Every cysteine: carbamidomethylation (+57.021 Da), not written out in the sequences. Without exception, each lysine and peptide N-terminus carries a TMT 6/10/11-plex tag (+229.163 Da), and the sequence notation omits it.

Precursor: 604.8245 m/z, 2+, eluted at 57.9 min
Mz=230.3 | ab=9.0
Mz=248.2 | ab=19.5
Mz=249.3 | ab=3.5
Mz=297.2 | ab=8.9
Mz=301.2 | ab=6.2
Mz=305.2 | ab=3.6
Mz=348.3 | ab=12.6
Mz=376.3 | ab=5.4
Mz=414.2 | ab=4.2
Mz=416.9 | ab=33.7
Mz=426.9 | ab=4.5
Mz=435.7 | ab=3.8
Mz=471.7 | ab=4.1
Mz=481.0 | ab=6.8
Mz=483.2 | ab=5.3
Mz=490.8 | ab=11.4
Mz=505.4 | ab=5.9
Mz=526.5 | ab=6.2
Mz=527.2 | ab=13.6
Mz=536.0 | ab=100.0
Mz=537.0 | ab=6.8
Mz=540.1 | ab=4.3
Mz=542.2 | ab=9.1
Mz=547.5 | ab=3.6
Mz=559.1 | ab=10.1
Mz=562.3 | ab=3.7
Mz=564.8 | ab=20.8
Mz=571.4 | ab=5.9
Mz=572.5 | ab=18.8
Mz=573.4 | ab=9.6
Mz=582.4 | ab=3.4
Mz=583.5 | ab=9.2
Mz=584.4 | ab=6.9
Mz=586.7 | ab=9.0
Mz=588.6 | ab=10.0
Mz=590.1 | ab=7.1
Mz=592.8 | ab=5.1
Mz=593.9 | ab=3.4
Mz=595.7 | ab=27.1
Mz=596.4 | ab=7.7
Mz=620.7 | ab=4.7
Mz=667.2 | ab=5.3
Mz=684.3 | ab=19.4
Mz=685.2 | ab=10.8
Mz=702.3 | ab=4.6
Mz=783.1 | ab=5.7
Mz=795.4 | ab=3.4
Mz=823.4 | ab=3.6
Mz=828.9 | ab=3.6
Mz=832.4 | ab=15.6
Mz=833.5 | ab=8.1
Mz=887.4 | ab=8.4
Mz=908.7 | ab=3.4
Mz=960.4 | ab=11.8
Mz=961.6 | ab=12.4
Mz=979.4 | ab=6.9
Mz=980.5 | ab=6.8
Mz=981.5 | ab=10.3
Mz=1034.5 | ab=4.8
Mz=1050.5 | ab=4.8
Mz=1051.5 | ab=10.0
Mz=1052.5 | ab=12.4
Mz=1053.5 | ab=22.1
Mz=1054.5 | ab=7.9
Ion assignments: 595.7: precursor-H2O^2, 684.3: b4-H2O, 685.2: b4-H2O iso1, 542.2: b3, 887.4: b6, 301.2: b1, 667.2: y5, 1034.5: b7, 702.3: b4, 414.2: b2, 305.2: y2-NH3, 795.4: y6
Peptide call: ALQCGQFR
Conf.: highly likely
Mass error: +0.8 ppm
Source protein: C2H2-type domain-containing protein (PAPYR_4341, A0ABQ8UK56)
Location: 279-286
Protein's organism: Paratrimastix pyriformis
Precursor neutral mass: 1207.634 Da

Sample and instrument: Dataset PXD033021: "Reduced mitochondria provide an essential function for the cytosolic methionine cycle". Sample origin: Paratrimastix pyriformis. Conditions of this sample: material: cells; tmt channels: differential centrifugation subcellular fractions (LOPIT). Digested with trypsin. Instrument: Orbitrap Fusion; fragmentation: CID. Expect fragment mass errors of up to 0.5 m/z.